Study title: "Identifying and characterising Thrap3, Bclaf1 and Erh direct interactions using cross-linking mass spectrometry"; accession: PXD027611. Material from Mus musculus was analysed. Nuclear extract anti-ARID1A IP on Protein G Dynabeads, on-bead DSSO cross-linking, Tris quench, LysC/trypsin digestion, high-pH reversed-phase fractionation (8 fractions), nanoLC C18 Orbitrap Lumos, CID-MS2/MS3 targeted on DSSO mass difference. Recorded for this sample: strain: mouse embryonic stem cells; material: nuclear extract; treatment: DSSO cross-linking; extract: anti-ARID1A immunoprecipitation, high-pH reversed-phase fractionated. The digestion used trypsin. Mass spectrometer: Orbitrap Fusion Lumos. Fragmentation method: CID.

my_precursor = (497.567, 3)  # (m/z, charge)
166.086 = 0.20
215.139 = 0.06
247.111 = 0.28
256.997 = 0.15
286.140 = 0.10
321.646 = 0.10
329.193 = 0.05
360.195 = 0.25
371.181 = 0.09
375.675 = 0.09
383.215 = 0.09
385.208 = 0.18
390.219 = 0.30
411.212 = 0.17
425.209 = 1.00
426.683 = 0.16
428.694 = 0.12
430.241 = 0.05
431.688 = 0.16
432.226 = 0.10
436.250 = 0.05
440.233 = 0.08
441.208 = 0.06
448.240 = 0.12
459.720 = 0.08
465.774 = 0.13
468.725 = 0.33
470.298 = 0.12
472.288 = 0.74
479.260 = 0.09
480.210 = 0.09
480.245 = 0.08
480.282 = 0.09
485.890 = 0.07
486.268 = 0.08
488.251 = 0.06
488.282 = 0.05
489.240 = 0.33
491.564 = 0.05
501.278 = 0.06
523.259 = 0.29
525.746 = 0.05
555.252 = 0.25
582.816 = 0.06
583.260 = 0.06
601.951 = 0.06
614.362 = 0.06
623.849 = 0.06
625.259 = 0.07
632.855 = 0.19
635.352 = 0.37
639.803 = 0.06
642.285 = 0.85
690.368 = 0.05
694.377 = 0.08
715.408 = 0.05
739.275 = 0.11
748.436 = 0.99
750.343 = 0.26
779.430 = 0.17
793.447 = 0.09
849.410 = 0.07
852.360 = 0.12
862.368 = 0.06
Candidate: THDPLADVSNDLGH
Confidence: confident
PTMs: none
Theoretical neutral mass: 1489.6797 Da
Matched intensity: 34%
Bond coverage: 7 of 13
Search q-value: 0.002
Protein match: RNA polymerase II elongation factor ELL (Ell, O08856)
Position in protein: 380-393
Taxon: Mus musculus
Neutral mass: 1489.679 Da
Order taken from the database: T1-A6, G13-H14
Interpreted peaks:
  286.140 internal ADV
  321.646 y_6++
  371.181 y_7++
  375.675 b_7++
  425.209 b_8++
  428.694 y_8++
  441.208 y_4
  459.720 b_9-H2O++
  468.725 b_9++
  491.564 parent-H2O+++
  525.746 b_10++
  555.252 y_5
  583.260 b_11++
  625.259 y_6-NH3
  639.803 b_12++
  642.285 y_6
  750.343 b_7
  849.410 b_8